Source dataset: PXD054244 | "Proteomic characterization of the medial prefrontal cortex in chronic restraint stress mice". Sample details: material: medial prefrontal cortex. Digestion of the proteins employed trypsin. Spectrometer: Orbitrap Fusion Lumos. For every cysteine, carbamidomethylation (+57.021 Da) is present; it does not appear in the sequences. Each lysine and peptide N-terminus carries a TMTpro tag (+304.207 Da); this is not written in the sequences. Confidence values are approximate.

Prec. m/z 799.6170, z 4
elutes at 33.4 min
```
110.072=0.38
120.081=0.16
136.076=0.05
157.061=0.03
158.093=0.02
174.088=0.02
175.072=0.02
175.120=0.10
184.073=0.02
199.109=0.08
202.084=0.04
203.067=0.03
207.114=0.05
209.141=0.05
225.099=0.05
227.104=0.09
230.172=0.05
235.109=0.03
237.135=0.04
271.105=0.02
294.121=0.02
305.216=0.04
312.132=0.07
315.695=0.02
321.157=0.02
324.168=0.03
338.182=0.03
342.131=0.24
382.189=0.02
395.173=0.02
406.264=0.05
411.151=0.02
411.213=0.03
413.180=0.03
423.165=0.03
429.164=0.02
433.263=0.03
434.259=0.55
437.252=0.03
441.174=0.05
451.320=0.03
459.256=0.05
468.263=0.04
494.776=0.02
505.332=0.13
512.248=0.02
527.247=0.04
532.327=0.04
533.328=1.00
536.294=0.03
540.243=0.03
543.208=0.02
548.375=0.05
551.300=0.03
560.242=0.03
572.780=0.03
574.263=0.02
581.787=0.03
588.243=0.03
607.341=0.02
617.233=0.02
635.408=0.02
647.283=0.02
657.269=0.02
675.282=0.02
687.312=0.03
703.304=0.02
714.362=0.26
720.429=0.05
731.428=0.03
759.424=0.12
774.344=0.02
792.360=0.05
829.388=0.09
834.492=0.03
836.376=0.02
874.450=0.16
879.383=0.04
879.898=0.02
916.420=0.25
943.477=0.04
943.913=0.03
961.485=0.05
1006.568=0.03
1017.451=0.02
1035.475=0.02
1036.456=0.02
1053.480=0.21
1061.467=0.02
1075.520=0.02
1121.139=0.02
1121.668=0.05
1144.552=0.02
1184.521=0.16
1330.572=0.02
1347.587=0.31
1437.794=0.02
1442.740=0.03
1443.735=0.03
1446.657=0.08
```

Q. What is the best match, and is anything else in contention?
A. EVPEDSNSFESSHVYMHSDYNVYR
Confidence: 99%

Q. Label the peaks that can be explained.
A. [(175.120, "y1"), (338.182, "y2"), (437.252, "y3"), (551.300, "y4"), (714.362, "y5"), (829.388, "y6"), (916.420, "y7"), (1053.480, "y8"), (527.247, "y8++"), (1184.521, "y9"), (1347.587, "y10"), (1446.657, "y11"), (792.360, "y12++"), (943.913, "y15++"), (1017.451, "y16++"), (434.259, "b1"), (533.328, "b2"), (759.424, "b4"), (874.450, "b5"), (961.485, "b6"), (1075.520, "b7"), (158.093, "y1-NH3"), (321.157, "y2-NH3"), (1035.475, "y8-H2O"), (1036.456, "y8-NH3"), (943.477, "b6-H2O"), (1144.552, "b8-H2O"), (406.264, "a1"), (505.332, "a2"), (731.428, "a4"), (157.061, "int. SS-H2O"), (174.088, "int. SN-CO"), (175.072, "int. SS"), (184.073, "int. SN-H2O"), (199.109, "int. PE-CO"), (202.084, "int. SN"), (203.067, "int. DS"), (207.114, "int. SF-CO"), (209.141, "int. HV-CO"), (225.099, "int. SH"), (227.104, "int. PE"), (235.109, "int. SF"), (237.135, "int. HV"), (294.121, "int. SSH-H2O"), (312.132, "int. SSH"), (324.168, "int. SHV"), (342.131, "int. PED"), (429.164, "int. PEDS"), (441.174, "int. ESSH"), (543.208, "int. PEDSN"), (110.072, "imm. H"), (120.081, "imm. F"), (136.076, "imm. Y"), (305.216, "cleaved tag")]

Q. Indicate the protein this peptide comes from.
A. Neurabin-1 (Ppp1r9a, H3BJD6), residues 383 to 406.

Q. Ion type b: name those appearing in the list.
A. b1, b2, b4, b5, b6 and b7.

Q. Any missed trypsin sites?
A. Count: 0.